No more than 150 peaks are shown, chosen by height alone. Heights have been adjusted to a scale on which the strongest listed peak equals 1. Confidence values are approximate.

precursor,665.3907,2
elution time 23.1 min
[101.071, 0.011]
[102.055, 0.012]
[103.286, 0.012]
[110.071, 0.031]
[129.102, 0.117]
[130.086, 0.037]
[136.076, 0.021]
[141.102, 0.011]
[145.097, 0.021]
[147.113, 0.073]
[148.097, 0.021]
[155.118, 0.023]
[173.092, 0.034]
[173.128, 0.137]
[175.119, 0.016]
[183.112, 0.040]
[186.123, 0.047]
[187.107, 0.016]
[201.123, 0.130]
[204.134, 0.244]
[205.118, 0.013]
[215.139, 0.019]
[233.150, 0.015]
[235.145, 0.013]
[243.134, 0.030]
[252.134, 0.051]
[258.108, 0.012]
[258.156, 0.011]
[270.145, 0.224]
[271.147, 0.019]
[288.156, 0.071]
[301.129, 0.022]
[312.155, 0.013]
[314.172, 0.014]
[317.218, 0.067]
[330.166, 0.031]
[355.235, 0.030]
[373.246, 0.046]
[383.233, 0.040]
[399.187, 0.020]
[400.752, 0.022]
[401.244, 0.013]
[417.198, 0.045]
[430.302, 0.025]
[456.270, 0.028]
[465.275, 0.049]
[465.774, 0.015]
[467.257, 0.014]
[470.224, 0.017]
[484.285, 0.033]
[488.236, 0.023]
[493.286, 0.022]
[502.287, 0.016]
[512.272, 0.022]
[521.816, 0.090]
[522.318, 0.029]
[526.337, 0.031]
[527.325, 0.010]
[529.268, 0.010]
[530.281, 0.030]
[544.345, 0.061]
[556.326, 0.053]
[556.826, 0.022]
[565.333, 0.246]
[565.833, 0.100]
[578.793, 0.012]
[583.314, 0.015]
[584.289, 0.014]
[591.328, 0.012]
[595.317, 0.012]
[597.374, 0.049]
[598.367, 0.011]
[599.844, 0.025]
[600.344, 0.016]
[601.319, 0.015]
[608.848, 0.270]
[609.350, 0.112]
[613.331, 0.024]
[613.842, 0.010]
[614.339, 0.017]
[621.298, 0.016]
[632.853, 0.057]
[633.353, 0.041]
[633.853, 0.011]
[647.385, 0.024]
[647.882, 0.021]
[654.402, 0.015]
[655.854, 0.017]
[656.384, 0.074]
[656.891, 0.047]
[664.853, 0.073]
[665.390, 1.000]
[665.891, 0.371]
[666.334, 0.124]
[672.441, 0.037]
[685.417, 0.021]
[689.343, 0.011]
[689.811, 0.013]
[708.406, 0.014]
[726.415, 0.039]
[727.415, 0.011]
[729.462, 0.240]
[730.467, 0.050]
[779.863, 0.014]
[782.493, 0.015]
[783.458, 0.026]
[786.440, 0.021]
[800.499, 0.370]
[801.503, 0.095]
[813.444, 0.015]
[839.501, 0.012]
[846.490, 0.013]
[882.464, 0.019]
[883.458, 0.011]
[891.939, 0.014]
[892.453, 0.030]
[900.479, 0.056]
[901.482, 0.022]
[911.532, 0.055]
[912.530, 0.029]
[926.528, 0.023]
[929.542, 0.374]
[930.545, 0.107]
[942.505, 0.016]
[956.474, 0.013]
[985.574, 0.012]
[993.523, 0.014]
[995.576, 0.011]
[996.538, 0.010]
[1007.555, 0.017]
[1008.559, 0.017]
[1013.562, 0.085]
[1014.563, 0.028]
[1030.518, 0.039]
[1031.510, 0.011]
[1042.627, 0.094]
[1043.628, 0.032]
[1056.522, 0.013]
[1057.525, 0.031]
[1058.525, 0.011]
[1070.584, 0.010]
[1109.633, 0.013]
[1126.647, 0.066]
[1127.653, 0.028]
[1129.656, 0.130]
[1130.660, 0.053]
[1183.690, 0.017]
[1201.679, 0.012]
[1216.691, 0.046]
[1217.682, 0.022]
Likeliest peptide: LSSLEAGKNLLGK, probability 99%
Molecular formula: C58H104N16O19
Calculated mass: 1328.7664 Da
Cleavages seen: 12 of 12
Protein: Verru_Chthon cassette protein A (Amuc_0172, B2ULX2)
Peak assignments: 102.055 is imm. E | 129.102 is y1-H2O | 130.086 is y1-NH3 | 147.113 is y1 | 173.128 is a2 | 183.112 is b2-H2O | 186.123 is y2-H2O | 187.107 is y2-NH3 | 201.123 is b2 | 204.134 is y2 | 215.139 is LE-CO internal | 243.134 is LE internal | 258.108 is EAG internal | 270.145 is b3-H2O | 271.147 is b3-H2O isotope | 288.156 is b3 | 312.155 is SLE-H2O internal | 314.172 is LEA internal | 317.218 is y3 | 330.166 is SLE internal | 373.246 is a4 | 383.233 is b4-H2O | 400.752 is y8++ | 401.244 is b4 | 417.198 is SSLE internal | 430.302 is y4 | 456.270 is y9-H2O++ | 465.275 is y9++ | 465.774 is y9++ isotope | 502.287 is a5 | 512.272 is b5-H2O | 521.816 is y10++ | 522.318 is y10++ isotope | 530.281 is b5 | 544.345 is y5 | 556.326 is y11-H2O++ | 556.826 is y11-H2O++ isotope | 565.333 is y11++ | 565.833 is y11++ isotope | 583.314 is b6-H2O | 599.844 is y12-H2O++ | 600.344 is y12-H2O++ isotope | 601.319 is b6 | 608.848 is y12++ | 609.350 is y12++ isotope | 656.384 is precursor-H2O++ | 656.891 is precursor-H2O++ isotope | 665.390 is precursor++ | 665.891 is precursor++ isotope | 672.441 is y6 | 729.462 is y7 | 730.467 is y7 isotope | 786.440 is b8 | 800.499 is y8 | 801.503 is y8 isotope | 882.464 is b9-H2O | 900.479 is b9 | 901.482 is b9 isotope | 911.532 is y9-H2O | 912.530 is y9-H2O isotope | 929.542 is y9 | 930.545 is y9 isotope | 985.574 is a10 | 996.538 is b10-NH3 | 1013.562 is b10 | 1014.563 is b10 isotope | 1042.627 is y10 | 1043.628 is y10 isotope | 1126.647 is b11 | 1127.653 is b11 isotope | 1129.656 is y11 | 1130.660 is y11 isotope | 1216.691 is y12

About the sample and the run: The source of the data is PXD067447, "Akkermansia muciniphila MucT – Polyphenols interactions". Derived from Akkermansia muciniphila ATCC BAA-835. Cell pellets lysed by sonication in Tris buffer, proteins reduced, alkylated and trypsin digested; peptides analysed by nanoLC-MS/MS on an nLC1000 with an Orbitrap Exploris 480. The sample: strain: MucT (ATCC BAA-835); material: cells; medium: basal medium; treatment: vehicle control; time: 21 h. The protein sample was treated with trypsin for digestion. These are HCD spectra acquired on Orbitrap Exploris 480.